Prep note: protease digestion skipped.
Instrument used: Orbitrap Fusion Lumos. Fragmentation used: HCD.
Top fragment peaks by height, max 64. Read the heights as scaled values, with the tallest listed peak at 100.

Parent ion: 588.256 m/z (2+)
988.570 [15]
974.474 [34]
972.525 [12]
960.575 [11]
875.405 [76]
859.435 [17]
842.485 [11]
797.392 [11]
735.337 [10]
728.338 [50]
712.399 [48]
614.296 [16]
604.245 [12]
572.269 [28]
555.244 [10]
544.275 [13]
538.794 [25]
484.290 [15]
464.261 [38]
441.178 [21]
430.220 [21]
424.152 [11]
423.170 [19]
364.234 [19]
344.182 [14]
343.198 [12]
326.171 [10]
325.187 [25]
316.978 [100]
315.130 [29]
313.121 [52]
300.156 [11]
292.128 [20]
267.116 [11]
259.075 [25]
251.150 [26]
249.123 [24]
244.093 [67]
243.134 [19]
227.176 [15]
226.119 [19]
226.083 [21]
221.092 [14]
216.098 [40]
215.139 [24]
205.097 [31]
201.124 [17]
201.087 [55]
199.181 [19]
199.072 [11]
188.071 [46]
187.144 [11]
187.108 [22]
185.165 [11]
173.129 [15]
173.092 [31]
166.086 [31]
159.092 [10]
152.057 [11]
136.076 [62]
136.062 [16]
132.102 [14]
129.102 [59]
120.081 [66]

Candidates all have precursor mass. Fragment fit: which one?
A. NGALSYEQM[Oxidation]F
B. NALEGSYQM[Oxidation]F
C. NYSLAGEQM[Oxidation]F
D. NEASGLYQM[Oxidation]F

D = NEASGLYQM[Oxidation]F. For the b and y ions, the match counts are 4 for A, 6 for B, 4 for C and 8 for D.

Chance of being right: 99%
Annotation: b2 244.093; imm. F 120.081; imm. Y 136.076; y2 313.121; a2 216.098; y1 166.086; b3 315.130; b6 572.269; y2-CH4SO 249.123; y3 441.178; b2-H2O 226.083; y3-H2O 423.170; a6 544.275; y4 604.245; y3-NH3 424.152; b7 735.337; b6-NH3 555.244